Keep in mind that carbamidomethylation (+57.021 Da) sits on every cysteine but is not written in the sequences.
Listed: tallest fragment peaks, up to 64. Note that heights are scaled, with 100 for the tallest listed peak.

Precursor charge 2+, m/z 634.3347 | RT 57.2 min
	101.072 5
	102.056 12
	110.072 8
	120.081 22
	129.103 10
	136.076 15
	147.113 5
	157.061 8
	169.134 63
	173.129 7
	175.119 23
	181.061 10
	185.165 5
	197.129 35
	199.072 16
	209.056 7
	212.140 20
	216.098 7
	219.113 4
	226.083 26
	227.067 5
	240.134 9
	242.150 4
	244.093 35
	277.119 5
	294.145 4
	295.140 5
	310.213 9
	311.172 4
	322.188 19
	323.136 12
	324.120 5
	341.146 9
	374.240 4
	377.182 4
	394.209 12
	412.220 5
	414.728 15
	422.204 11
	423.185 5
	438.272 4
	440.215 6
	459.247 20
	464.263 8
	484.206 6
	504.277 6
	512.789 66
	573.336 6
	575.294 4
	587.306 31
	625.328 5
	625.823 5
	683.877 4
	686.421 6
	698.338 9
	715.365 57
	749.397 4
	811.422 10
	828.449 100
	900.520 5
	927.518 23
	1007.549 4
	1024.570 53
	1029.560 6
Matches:
- ENPVLQQHFR (prob. 90%)
Monoisotopic mass: 1266.6469 Da
Precursor mass error: +6.2 ppm
Backbone bonds with an ion: 8 of 9
Protein match: X-ray repair cross-complementing protein 6 (XRCC6, P12956)
Residues: 479-488
Organism: Homo sapiens
Precursor neutral mass: 1266.655 Da
Marked peaks: 175.119 is y1; 322.188 is y2; 459.247 is y3; 587.306 is y4; 715.365 is y5; 828.449 is y6; 414.728 is y6²⁺; 927.518 is y7; 464.263 is y7²⁺; 1024.570 is y8; 512.789 is y8²⁺; 244.093 is b2; 341.146 is b3; 440.215 is b4; 698.338 is y5-NH3; 811.422 is y6-NH3; 1007.549 is y8-NH3; 504.277 is y8-NH3²⁺; 226.083 is b2-H2O; 227.067 is b2-NH3; 323.136 is b3-H2O; 324.120 is b3-NH3; 422.204 is b4-H2O; 423.185 is b4-NH3; 102.056 is a1; 216.098 is a2; 412.220 is a4; 625.328 is precursor-H2O²⁺; 625.823 is precursor-NH3²⁺; 169.134 is int. PV-CO; 197.129 is int. PV; 242.150 is int. LQ; 310.213 is int. PVL; 311.172 is int. NPV; 438.272 is int. PVLQ; 101.072 is immonium Q; 110.072 is immonium H; 120.081 is immonium F

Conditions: This one is from Homo sapiens. Peptides were fragmented with HCD.